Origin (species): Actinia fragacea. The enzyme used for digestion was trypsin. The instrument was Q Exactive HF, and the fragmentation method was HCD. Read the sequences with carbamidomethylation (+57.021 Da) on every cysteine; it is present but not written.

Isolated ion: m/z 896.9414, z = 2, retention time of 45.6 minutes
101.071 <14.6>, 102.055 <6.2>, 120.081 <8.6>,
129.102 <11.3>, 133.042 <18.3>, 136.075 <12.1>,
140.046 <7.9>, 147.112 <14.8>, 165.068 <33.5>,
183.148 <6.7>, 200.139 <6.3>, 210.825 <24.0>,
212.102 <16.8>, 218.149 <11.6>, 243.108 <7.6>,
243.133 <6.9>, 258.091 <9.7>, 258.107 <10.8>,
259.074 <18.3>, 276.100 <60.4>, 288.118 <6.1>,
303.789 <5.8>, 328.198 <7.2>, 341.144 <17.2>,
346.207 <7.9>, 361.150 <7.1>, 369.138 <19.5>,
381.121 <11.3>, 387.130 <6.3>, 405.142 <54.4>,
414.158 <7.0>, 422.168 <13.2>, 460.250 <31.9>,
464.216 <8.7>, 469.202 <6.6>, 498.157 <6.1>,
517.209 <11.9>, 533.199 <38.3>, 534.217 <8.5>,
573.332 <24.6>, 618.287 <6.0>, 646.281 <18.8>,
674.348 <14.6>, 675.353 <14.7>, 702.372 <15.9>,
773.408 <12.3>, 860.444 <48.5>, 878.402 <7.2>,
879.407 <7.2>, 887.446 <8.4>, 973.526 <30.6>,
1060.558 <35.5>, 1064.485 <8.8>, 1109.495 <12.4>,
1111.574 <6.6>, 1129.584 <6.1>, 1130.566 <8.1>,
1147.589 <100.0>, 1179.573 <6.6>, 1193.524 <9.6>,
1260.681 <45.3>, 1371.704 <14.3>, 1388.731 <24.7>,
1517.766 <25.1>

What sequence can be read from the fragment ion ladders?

The neutral mass is 1791.868 Da for the 2+ precursor at m/z 896.9414.

Reading the y ions from the C-terminus, with water plus a proton (19.018) as the start:
y1 147.112: +128.094 = K
y2 218.149: +71.037 = A
y3 346.207: +128.058 = Q
y4 460.250: +114.043 = N
y5 573.332: +113.082 = L/I
y6 702.372: +129.040 = E
y7 773.408: +71.036 = A
y8 860.444: +87.036 = S
y9 973.526: +113.082 = L/I
y10 1060.558: +87.032 = S
y11 1147.589: +87.031 = S
y12 1260.681: +113.092 = L/I
y13 1388.731: +128.050 = Q
y14 1517.766: +129.035 = E
From the last y ion to the whole peptide (MH+): 275.11 = a gap that could be F + Q, or M(+15.99) + Q

b ions read from the N-terminal end; the starting point is a proton (1.007):
b2 276.100: +275.093 = a gap that could be M(+15.99) + Q
b3 405.142: +129.042 = E
b4 533.199: +128.057 = Q
b5 646.281: +113.082 = L/I

Putting the steps together: [gap 275.093]EQLSSLSAELNQAK. This is not a full sequence. Read L as L or I.

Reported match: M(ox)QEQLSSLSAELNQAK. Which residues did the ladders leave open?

The gap of 275.093 is M(ox)Q, calculated 275.094.
The peptide's calculated mass is 1791.867 Da.

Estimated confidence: 99%
Fragment ions: 101.071 -> imm Q, 102.055 -> imm E, 129.102 -> y1-H2O, 147.112 -> y1, 200.139 -> y2-H2O, 212.102 -> b2-CH4SO, 218.149 -> y2, 243.108 -> internal NQ, 243.133 -> internal EL, 258.091 -> b2-H2O, 258.107 -> internal QE, 259.074 -> b2-NH3, 276.100 -> b2, 288.118 -> internal SAE, 328.198 -> y3-H2O, 341.144 -> b3-CH4SO, 346.207 -> y3, 387.130 -> b3-H2O, 405.142 -> b3, 460.250 -> y4, 469.202 -> b4-CH4SO, 533.199 -> b4, 573.332 -> y5, 618.287 -> a5, 646.281 -> b5, 702.372 -> y6, 773.408 -> y7, 860.444 -> y8, 973.526 -> y9, 1060.558 -> y10, 1129.584 -> y11-H2O, 1130.566 -> y11-NH3, 1147.589 -> y11, 1260.681 -> y12, 1371.704 -> y13-NH3, 1388.731 -> y13, 1517.766 -> y14